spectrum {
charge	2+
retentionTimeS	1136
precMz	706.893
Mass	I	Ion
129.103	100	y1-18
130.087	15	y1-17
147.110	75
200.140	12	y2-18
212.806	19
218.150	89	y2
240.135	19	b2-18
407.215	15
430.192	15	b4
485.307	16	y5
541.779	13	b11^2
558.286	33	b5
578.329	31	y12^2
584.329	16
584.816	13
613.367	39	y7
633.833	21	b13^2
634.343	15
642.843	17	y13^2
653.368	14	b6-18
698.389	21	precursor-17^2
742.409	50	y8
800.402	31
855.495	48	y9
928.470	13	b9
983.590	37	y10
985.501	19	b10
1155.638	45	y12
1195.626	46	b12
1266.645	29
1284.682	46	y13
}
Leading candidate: KEGDKLEGAGPIAK, probability 99%
PTMs: none
Theoretical neutral mass: 1411.7671 Da
Matched intensity: 78%
Protein match: Aspartate--tRNA(Asp/Asn) ligase (aspS, Q57DZ8)
Position in protein: 362-375
Neutral mass: 1411.771 Da
Stretches of unproven order: G3-D4, G8-A9

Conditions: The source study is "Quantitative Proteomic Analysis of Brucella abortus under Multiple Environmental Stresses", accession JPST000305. Source organism: Brucella abortus. Sample details: strain: 104-M; material: cells. Proteolysis: trypsin. Spectra were acquired on Q Exactive.